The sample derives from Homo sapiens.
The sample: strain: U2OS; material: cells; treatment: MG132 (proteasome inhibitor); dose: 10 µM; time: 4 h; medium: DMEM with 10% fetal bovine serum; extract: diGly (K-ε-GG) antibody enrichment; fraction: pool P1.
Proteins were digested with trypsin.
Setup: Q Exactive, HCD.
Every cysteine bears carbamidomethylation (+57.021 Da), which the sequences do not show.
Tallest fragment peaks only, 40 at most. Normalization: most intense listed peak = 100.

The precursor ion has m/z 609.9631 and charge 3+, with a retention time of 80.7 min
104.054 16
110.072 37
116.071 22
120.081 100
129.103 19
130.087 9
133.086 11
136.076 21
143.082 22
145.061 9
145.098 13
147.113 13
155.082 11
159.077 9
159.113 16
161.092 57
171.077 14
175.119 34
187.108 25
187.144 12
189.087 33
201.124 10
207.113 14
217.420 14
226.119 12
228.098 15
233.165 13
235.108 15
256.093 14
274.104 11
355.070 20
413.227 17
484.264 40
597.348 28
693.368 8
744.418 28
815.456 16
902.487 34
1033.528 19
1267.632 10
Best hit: TSGTDVSFMSAFLATHR (confidence 0.99)
Modified residues: none | Formula: C79H122N22O26S | Error: +2.9 ppm | Explained intensity: 73% | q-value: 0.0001 | From protein: Ral guanine nucleotide dissociation stimulator-like 2 (RGL2, O15211) | Precursor neutral mass: 1826.867 Da | Stretches of unproven order: T1-S2, G3-V6, S7-F8, T15-H16
Identified fragments: y1 (175.119) | y3 (413.227) | y4 (484.264) | y5 (597.348) | y6 (744.418) | y7 (815.456) | y8 (902.487) | y9 (1033.528) | y11 (1267.632) | b2 (189.087) | b2-H2O (171.077) | b3-H2O (228.098) | a2 (161.092) | int(SG) (145.061) | int(GT) (159.077) | int(VS-CO) (159.113) | int(VS) (187.108) | int(SF-CO) (207.113) | int(SF) (235.108) | int(GTD-H2O) (256.093) | int(GTD) (274.104) | Imm-M (104.054) | Imm-H (110.072) | Imm-F (120.081)